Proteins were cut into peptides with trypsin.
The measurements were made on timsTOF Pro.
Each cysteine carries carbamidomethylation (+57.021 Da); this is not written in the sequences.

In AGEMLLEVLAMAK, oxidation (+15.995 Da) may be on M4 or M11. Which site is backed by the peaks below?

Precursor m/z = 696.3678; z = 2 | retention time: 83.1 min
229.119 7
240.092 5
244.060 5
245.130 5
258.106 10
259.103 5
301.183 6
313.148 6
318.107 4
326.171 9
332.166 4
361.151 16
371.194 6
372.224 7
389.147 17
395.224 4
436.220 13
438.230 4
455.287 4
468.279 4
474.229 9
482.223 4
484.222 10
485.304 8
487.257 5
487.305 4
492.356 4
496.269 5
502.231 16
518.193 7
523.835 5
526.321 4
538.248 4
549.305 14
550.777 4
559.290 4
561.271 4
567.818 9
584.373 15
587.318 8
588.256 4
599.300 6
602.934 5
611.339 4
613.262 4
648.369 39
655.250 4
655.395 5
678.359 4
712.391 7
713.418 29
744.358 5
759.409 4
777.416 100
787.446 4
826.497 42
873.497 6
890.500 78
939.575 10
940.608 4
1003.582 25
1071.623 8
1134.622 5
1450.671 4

What is seen for y6 at 648.369, y7 at 777.416 and y8 at 890.500 fits M11 and does not fit M4. The site is M11, and the peptide is written AGEMLLEVLAM[Oxidation]AK.

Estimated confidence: confident
Fragment ions: int. EV (229.119) | int. ML (245.130) | b3 (258.106) | y3-CH4SO (301.183) | a4 (361.151) | y4-CH4SO (372.224) | b4 (389.147) | y4 (436.220) | int. LLEV (455.287) | b5-H2O (484.222) | y5-CH4SO (485.304) | int. EMLL (487.257) | b5 (502.231) | y5 (549.305) | y10 2+ (567.818) | y6-CH4SO (584.373) | y6 (648.369) | y7-CH4SO (713.418) | b7 (744.358) | y7-H2O (759.409) | y7 (777.416) | y8-CH4SO (826.497) | y8 (890.500) | y9 (1003.582) | y10 (1134.622)